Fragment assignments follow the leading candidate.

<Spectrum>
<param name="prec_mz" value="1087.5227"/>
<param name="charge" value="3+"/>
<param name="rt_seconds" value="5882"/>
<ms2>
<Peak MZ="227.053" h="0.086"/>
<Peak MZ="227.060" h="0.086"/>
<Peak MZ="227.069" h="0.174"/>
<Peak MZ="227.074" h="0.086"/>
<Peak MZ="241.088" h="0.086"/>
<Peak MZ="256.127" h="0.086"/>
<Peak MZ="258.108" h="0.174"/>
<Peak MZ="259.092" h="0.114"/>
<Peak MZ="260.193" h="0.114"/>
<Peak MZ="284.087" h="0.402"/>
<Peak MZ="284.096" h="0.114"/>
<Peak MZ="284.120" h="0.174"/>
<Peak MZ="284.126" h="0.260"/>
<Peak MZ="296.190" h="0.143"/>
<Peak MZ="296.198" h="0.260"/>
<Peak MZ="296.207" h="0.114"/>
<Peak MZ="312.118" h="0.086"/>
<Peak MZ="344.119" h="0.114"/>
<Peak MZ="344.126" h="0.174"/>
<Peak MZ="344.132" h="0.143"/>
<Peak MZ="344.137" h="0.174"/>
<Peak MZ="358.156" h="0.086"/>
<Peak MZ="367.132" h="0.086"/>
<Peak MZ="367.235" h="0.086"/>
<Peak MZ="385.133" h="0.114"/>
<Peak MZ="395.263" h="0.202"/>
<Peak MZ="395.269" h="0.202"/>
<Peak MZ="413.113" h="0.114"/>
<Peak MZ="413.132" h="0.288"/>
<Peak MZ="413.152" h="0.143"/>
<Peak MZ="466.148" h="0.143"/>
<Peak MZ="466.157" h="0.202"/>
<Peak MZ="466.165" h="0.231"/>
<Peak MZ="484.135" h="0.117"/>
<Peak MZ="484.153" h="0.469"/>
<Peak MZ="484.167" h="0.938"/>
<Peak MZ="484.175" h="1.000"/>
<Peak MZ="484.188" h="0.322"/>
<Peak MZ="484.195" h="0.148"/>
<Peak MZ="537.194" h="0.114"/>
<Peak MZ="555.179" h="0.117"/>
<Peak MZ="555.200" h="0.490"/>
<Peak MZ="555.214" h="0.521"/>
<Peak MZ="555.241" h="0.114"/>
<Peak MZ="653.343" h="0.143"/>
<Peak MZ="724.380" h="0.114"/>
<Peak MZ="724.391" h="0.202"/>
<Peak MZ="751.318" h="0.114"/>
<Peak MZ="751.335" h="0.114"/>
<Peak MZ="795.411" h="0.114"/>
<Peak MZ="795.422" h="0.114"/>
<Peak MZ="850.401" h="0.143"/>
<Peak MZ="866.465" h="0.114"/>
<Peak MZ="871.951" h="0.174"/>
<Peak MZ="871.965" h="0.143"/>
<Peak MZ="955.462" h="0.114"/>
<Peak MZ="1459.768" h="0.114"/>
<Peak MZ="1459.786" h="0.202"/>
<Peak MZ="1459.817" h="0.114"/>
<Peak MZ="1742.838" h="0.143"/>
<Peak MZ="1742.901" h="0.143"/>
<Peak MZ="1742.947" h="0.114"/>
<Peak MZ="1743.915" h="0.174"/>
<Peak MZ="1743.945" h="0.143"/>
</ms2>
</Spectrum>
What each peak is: 260.19 (y2 +LK); 1459.77 (y13); 1742.90 (y16 +PGE); 871.95 (y16++); 227.07 (b2-H3PO4); 284.09 (b3-H3PO4); 413.13 (b4-H3PO4); 484.17 (b5-H3PO4); 555.20 (b6-H3PO4); 751.32 (b8-H3PO4); 850.40 (b9-H3PO4); 258.11 (internal-GEA); 284.13 (internal-PGE); 296.20 (internal-PVV); 344.13 (internal-PMD); 367.24 (internal-APVV); 395.26 (internal-PVVV); 1743.92 (y16 isotope)
Match: [Acetyl]-S[Phospho]DGEAAPVVVEEAAAPGEPMDINTAVQMVLK, fairly confident, 90%
Elemental formula: C136H223N34O52PS2
Calculated monoisotopic mass: 3259.5030 Da
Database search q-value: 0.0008
Protein: 40S ribosomal protein S12 (CHLRE_04g214503v5, A8J9T0)
Measured neutral mass: 3259.546 Da
Stretches of unproven order: S1-A15, P16-E18, P19-V29, L30-K31

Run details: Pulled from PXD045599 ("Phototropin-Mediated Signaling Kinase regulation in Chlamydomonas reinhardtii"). Sampled organism(s): Chlamydomonas reinhardtii. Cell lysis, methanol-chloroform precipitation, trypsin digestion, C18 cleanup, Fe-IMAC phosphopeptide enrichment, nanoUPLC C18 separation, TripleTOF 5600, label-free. Peptides were produced with trypsin as the protease. Mass spectrometer: TripleTOF 5600.